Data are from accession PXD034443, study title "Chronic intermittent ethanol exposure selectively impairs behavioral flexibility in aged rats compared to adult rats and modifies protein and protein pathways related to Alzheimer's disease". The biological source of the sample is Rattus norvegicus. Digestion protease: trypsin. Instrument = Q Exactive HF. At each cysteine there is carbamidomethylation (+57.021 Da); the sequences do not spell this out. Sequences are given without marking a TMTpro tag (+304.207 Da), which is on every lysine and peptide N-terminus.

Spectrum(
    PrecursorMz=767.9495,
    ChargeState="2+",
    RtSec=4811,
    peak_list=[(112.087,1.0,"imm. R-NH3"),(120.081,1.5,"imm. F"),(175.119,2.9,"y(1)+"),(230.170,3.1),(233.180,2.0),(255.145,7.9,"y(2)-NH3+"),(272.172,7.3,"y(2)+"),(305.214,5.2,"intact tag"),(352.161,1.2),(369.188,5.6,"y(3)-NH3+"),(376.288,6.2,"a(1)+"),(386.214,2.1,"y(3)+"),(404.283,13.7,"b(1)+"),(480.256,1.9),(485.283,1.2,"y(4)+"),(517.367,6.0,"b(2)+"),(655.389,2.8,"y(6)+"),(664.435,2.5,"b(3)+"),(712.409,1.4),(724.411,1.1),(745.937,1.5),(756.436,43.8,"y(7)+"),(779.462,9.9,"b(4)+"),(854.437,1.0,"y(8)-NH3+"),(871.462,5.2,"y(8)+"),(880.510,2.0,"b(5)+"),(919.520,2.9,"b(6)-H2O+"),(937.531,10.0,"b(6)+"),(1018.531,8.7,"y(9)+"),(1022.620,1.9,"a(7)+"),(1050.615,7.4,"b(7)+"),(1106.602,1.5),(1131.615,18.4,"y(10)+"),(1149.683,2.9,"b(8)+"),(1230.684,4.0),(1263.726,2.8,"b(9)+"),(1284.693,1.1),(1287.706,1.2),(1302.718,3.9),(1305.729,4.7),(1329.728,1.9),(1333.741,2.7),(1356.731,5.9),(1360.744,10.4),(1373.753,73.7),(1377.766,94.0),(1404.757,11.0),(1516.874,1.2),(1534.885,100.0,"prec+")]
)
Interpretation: VLFDTGLVNPR
Certainty: 99%
Competing matches: -
Theoretical neutral mass: 1533.8840 Da | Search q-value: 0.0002 | Observed mass: 1533.884 Da | Stretches of unproven order: none